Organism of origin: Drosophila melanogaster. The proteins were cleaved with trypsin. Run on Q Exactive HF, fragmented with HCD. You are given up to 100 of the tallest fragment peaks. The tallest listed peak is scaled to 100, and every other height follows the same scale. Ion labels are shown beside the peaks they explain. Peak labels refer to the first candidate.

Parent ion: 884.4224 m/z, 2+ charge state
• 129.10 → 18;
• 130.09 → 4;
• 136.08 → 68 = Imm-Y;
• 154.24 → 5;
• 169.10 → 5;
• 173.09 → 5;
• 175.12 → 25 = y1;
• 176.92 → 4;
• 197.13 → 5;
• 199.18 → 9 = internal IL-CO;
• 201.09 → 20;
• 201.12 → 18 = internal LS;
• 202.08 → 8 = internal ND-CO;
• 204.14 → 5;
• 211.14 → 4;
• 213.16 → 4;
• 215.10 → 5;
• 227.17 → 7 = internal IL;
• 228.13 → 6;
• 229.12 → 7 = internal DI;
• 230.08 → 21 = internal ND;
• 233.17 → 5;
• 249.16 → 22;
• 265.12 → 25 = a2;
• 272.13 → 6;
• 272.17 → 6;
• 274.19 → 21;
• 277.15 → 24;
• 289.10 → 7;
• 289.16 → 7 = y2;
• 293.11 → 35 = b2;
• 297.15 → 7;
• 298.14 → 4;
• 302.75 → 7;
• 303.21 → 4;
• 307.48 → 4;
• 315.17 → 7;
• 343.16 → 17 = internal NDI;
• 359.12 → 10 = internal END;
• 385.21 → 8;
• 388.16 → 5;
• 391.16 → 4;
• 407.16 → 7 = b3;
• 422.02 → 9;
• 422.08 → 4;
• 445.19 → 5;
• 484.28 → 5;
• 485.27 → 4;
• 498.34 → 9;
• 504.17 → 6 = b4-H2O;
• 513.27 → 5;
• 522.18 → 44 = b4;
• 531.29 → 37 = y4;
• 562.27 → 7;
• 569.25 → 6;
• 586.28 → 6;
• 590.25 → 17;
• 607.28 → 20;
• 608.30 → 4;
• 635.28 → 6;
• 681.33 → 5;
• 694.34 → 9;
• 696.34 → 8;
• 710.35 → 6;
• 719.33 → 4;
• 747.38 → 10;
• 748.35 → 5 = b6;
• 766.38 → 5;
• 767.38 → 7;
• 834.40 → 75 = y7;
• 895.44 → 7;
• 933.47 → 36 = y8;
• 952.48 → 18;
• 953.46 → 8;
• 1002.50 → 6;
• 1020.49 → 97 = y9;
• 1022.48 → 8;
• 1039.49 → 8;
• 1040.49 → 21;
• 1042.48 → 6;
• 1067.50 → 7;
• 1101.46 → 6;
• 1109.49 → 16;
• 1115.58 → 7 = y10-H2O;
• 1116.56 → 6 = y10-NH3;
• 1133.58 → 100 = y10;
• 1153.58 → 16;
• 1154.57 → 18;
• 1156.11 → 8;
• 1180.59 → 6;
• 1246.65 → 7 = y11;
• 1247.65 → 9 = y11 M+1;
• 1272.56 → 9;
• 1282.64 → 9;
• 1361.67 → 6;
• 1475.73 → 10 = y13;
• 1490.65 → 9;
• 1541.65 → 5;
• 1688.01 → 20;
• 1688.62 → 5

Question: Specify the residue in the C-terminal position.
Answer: Arginine, written R.

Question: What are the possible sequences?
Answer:
  YENDILSVSTDLENR | 99%

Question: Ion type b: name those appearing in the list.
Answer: b2, b3, b4 and b6.